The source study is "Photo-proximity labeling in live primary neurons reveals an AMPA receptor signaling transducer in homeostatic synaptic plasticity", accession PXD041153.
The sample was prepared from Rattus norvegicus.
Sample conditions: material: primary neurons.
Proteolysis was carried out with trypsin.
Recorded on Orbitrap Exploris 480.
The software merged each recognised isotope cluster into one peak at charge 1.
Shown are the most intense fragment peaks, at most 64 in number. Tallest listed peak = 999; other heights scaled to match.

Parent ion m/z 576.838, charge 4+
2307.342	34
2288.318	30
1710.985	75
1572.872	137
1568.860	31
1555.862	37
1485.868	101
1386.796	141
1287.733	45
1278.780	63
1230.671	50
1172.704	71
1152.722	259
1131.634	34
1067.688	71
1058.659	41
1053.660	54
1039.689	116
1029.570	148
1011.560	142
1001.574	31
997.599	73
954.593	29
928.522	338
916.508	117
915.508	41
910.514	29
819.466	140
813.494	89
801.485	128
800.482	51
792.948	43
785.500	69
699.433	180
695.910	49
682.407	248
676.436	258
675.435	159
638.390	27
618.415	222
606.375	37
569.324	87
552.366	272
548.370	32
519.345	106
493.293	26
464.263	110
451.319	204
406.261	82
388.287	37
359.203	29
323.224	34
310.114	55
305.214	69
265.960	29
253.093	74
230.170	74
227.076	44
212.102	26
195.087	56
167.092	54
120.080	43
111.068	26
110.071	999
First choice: (tmtpro)-YTLHVVDNPAVK(tmtpro)PSR
Conf.: 98%
Formula: C92[13C]14H172N24[15N]4O28
Share of listed intensity explained: 30%
Organism: Rattus norvegicus
Precursor neutral mass: 2303.323 Da
Order not shown by the fragments: Y1-T2, P9-K12, P13-R15
Fragment matches:
110.071	immonium H
305.214	cleaved tag
359.203	y3
569.324	b2
682.407	b3
819.466	b4
910.514	y14-NH3++
1058.659	y7
1172.704	y8
1287.733	y9
1386.796	y10
1485.868	y11